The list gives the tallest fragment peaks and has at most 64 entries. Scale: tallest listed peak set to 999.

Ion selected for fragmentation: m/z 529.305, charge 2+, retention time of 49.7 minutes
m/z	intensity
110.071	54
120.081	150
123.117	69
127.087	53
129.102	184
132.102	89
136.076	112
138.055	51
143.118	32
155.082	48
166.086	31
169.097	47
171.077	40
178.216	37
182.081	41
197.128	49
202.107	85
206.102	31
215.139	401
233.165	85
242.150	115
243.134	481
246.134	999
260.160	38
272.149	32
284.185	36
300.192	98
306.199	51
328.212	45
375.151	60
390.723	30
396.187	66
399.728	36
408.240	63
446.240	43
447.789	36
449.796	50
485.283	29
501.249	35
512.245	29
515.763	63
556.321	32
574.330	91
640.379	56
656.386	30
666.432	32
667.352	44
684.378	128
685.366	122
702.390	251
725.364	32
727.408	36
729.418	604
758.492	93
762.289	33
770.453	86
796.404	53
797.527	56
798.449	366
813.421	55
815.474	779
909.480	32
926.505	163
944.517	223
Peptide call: LELQRSAQL (confidence 99%)
Modifications: none | Monoisotopic mass: 1056.5928 Da | Share of listed intensity explained: 48% | Bonds covered: 8 of 8 | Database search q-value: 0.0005 | Protein's organism: Homo sapiens | Observed mass: 1056.595 Da
Fragment annotation:
| m/z | ion |
|---|---|
| 132.102 | y1+ |
| 215.139 | a2+ |
| 242.150 | y2-H2O+ |
| 243.134 | b2+ |
| 260.160 | y2+ |
| 390.723 | b7-H2O++ |
| 399.728 | b7++ |
| 408.240 | y7++ |
| 485.283 | int(LQRS) |
| 556.321 | y5-H2O+ |
| 574.330 | y5+ |
| 640.379 | b5+ |
| 684.378 | y6-H2O+ |
| 685.366 | y6-NH3+ |
| 702.390 | y6+ |
| 727.408 | b6+ |
| 770.453 | a7+ |
| 798.449 | b7+ |
| 815.474 | y7+ |
| 909.480 | b8-NH3+ |
| 926.505 | b8+ |
| 944.517 | y8+ |

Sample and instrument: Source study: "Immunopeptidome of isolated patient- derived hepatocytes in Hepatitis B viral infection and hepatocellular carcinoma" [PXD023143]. Origin (species): Homo sapiens. Experimental condition: extract: HLA-I bound peptides (immunoprecipitation). A protease was not used on the sample before the peptides were measured. How were the spectra acquired? On Orbitrap Fusion Lumos, using HCD.